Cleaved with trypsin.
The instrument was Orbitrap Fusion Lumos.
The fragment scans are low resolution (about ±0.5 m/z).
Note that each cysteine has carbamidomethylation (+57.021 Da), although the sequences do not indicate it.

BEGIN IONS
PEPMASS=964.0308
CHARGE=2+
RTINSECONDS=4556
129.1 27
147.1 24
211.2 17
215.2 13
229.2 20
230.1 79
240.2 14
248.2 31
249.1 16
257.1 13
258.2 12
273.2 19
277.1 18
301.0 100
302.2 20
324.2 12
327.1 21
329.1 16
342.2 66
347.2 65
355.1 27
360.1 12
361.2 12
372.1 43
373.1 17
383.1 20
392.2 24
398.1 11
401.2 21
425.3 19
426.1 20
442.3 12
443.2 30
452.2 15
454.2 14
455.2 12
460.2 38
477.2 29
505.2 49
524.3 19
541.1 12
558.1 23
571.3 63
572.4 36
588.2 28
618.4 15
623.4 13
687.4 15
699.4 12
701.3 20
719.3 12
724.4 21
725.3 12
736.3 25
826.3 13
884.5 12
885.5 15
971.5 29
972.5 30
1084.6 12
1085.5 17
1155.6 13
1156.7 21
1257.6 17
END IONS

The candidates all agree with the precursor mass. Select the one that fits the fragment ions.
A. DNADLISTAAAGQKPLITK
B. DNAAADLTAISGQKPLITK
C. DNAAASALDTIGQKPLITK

Option B: DNAAADLTAISGQKPLITK. Matched b and y ion counts: 9 for A, 14 for B and 10 for C.

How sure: confident
Fragment ions: y1-H2O (129.1), y1 (147.1), b2 (230.1), y2 (248.2), a3 (273.2), b3 (301.0), b4-NH3 (355.1), y3 (361.2), b4 (372.1), b5-NH3 (426.1), b5 (443.2), b6-NH3 (541.1), b6 (558.1), y5 (571.3), y6 (699.4), b9-NH3 (826.3), y8 (884.5), y9 (971.5), y10 (1084.6), y11 (1155.6)